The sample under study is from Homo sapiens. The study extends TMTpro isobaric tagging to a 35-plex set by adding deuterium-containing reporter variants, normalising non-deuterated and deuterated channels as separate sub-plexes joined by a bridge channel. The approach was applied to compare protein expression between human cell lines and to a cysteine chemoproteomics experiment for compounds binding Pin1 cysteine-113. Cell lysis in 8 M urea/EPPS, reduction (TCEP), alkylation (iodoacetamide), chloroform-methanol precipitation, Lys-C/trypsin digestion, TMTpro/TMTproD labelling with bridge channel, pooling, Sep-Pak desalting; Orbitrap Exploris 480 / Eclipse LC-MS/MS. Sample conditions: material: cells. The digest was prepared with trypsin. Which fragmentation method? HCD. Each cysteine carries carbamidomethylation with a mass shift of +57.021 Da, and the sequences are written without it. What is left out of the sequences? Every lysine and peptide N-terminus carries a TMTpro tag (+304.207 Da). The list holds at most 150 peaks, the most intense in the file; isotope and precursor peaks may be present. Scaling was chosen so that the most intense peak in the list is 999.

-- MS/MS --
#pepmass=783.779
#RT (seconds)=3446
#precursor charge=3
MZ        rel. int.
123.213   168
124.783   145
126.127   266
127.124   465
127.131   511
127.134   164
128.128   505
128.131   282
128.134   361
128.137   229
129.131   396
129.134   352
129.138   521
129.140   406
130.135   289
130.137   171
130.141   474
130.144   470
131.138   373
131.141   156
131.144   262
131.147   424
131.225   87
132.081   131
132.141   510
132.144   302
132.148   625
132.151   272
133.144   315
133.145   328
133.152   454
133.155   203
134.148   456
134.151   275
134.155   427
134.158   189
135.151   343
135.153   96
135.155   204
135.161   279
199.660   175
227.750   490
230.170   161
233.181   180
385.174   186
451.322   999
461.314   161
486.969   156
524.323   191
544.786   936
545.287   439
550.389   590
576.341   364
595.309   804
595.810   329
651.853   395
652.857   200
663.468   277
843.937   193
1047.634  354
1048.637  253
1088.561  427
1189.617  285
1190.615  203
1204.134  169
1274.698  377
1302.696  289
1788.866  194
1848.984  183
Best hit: RDPGSVGDTIPSAELVK - 99%
Mods: only the fixed ones
Molecular formula: C90[13C]14H175N23[15N]4O33
Calculated mass: 2348.3197 Da
Share of listed intensity explained: 89%
Bond coverage: 8 of 16
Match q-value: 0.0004
From protein: Proteasome activator complex subunit 4 (PSME4, Q14997)
Neutral mass: 2348.315 Da
Fragment annotation: 126.127 reporter ion, 127.124 reporter ion, 127.131 reporter ion, 127.134 reporter ion, 128.128 reporter ion, 128.131 reporter ion, 128.134 reporter ion, 128.137 reporter ion, 129.131 reporter ion, 129.134 reporter ion, 129.138 reporter ion, 129.140 reporter ion, 130.135 reporter ion, 130.137 reporter ion, 130.141 reporter ion, 130.144 reporter ion, 131.138 reporter ion, 131.141 reporter ion, 131.144 reporter ion, 131.147 reporter ion, 132.141 reporter ion, 132.144 reporter ion, 132.148 reporter ion, 132.151 reporter ion, 133.144 reporter ion, 133.145 reporter ion, 133.152 reporter ion, 133.155 reporter ion, 134.148 reporter ion, 134.151 reporter ion, 134.155 reporter ion, 134.158 reporter ion, 135.151 reporter ion, 135.153 reporter ion, 135.155 reporter ion, 135.161 reporter ion, 385.174 internal-PSAE, 451.322 y1, 461.314 b1, 524.323 y7^2, 544.786 b8^2, 545.287 b8^2 13C, 550.389 y2, 576.341 b2, 595.309 b9^2, 595.810 b9^2 13C, 651.853 b10^2, 663.468 y3, 843.937 b14^2, 1047.634 y7, 1048.637 y7 13C, 1088.561 b8, 1189.617 b9, 1190.615 b9 13C, 1274.698 a10, 1302.696 b10